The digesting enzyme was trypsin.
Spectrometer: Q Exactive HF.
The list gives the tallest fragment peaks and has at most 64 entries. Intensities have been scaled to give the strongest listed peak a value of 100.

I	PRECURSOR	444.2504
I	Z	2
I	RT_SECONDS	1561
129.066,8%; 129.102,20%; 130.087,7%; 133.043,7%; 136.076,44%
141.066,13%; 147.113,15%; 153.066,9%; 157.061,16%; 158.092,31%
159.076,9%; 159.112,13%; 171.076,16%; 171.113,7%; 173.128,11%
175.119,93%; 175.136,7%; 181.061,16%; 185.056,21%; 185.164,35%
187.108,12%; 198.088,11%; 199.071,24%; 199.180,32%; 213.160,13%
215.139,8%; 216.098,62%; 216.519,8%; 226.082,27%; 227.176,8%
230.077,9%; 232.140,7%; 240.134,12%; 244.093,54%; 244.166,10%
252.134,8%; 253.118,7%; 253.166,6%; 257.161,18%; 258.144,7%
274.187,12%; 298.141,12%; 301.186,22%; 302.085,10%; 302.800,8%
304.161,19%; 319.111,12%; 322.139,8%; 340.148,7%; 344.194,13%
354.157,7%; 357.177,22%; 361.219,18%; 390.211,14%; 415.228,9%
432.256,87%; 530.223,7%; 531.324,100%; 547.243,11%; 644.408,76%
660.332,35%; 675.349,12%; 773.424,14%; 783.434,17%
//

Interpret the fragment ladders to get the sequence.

The precursor has m/z 444.2504 and charge 2+, which gives a neutral mass of 886.486 Da.

y ions read from the C-terminal end; the starting point is water plus a proton (19.018):
y1 175.119: +156.101 = R
y2 274.187: +99.068 = V
y3 361.219: +87.032 = S
y4 432.256: +71.037 = A
y5 531.324: +99.068 = V
y6 644.408: +113.084 = L/I
Last y -> MH+ (whole peptide): 243.09 = a gap that fits D + Q, or E + N, or G + W (order open)

The b series is read from the N-terminus and starts from a proton (1.007):
b2 244.093: +243.086 = a gap that fits D + Q, or E + N, or G + W (order open)
b3 357.177: +113.084 = L/I

So far the sequence reads (243.086 Da)LVASVR, with masses in place of the unread parts. Leu and Ile weigh the same, so both are written L.

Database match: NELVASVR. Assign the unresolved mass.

243.086 = NE (calculated 243.086)
Peptide mass: 886.487 Da (calculated).

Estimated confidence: firm, 99%
What each peak is: 175.12 y1, 274.19 y2, 361.22 y3, 432.26 y4, 531.32 y5, 644.41 y6, 244.09 b2, 357.18 b3, 158.09 y1-17, 257.16 y2-17, 344.19 y3-17, 415.23 y4-17, 226.08 b2-18, 340.15 b3-17, 216.10 a2, 141.07 internal AS-18, 159.08 internal AS, 159.11 internal SV-28, 171.11 internal VA, 185.16 internal LV-28, 187.11 internal SV, 213.16 internal LV, 240.13 internal VAS-18, 258.14 internal VAS